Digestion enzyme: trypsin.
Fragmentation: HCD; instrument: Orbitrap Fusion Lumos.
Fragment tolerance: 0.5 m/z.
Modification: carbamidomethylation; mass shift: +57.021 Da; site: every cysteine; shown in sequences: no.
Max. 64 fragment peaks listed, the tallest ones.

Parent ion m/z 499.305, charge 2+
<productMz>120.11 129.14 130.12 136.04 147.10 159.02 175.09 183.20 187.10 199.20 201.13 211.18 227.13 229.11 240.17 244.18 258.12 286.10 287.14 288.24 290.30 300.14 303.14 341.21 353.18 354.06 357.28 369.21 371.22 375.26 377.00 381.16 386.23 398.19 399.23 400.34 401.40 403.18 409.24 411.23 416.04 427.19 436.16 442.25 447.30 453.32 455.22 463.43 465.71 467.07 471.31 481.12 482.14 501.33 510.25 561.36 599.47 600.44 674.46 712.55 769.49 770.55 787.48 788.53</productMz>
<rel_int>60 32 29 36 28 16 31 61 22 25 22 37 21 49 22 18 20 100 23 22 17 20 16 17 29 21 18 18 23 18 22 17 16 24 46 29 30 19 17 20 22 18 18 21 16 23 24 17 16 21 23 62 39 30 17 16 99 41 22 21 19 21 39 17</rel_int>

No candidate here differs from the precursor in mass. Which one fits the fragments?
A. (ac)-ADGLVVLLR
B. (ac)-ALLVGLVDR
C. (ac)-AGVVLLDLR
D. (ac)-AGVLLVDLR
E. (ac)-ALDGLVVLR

Candidate A, (ac)-ADGLVVLLR. b and y ions matched: 10 for A, 4 for B, 5 for C, 3 for D and 7 for E.

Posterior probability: 0.99
Ions assigned: 175.09 [y(1)], 201.13 [a(2)], 211.18 [b(2)-H2O], 229.11 [b(2)], 258.12 [a(3)], 286.10 [b(3)], 288.24 [y(2)], 381.16 [b(4)-H2O], 399.23 [b(4)], 401.40 [y(3)], 599.47 [y(5)], 600.44 [y(5) iso1], 712.55 [y(6)], 769.49 [y(7)]